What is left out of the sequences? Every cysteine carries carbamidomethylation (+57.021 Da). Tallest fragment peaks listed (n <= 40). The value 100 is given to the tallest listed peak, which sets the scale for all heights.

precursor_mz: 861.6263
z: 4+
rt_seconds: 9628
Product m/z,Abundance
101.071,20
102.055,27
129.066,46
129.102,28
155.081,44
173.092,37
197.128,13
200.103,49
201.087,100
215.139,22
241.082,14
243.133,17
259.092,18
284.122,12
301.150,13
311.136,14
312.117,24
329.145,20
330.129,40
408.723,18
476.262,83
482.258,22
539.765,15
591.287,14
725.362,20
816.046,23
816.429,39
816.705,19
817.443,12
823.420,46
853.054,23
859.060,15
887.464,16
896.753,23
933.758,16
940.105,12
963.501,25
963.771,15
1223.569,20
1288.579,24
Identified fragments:
ion	m/z
y4+	476.262
y5+ +D	591.287
y7+ +PK	816.429
y7++	408.723
y8+ +F	963.501
y8++	482.258
y9++ +D	539.765
y12++ +KQD	725.362
y14++ +PV	823.420
y15++ +K	887.464
b2+ +GA	129.066
b3+ +A	200.103
b4+ +E	329.145
y21-H3PO4++	1223.569
b4-H2O+	311.136
a2+	101.071
a4+	301.150
internal GP	155.081
internal AE-CO	173.092
internal PV	197.128
internal AE	201.087
internal EL-CO	215.139
internal EE-H2O	241.082
internal EL	243.133
internal EE	259.092
internal AEE-H2O	312.117
internal AEE	330.129
E immonium	102.055
Shortlist:
* GAAEEAELEDS(+79.97)DDEEKPVKQDDFPKDFGPR (highly likely)
Modifications: phosphorylation on S11; Chemical formula: C143H216N37O60P; Error: +1.0 ppm; Matched intensity: 79%; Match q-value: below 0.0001; Protein match: Tuftelin-interacting protein 11 (TFIP11, Q9UBB9); Position in protein: 88-117; Observed mass: 3442.476 Da; Residues whose order the peaks leave open: G1-A2, E5-E15, P17-V18, K19-D21, P24-K25, F27-R30

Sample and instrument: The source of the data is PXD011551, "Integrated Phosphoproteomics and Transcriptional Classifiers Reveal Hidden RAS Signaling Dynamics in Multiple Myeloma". The analysed material came from Homo sapiens. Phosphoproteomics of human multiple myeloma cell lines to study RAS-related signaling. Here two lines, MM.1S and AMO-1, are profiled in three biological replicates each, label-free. Sample details: health: multiple myeloma; strain: AMO-1; extract: phosphopeptide enrichment (Fe3+-IMAC). Enzyme used for proteolysis: trypsin. Instrument used: Q Exactive Plus. Fragmentation used: HCD.